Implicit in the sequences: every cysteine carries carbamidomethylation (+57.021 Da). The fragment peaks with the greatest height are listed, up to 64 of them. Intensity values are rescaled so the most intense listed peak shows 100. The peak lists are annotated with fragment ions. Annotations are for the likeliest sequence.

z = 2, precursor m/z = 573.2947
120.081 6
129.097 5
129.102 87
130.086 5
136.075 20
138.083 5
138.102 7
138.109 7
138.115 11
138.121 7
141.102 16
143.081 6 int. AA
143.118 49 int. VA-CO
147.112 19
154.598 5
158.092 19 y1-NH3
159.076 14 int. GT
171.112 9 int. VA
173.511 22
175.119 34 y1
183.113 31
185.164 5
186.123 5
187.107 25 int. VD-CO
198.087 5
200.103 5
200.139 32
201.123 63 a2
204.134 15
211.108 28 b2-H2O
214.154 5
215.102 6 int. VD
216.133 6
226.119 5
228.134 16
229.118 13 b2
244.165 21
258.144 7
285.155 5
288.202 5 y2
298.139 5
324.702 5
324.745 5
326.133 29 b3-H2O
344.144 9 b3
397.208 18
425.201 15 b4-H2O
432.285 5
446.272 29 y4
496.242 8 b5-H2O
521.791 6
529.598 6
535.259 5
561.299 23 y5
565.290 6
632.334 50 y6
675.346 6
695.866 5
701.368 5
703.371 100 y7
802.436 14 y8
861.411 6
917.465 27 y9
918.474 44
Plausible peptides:
- EVDVAADGTIR: 99%
Mods: none
Molecular formula: C47H80N14O19
Backbone bonds with an ion: 8 of 10
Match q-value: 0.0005
Order not shown by the fragments: E1-V2, G8-T9

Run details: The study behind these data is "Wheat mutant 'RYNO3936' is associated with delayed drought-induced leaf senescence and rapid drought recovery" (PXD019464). Organism of origin: Triticum aestivum. Experimental condition: material: leaf. Peptides were generated by digestion with trypsin. The peptides were measured on Orbitrap Fusion.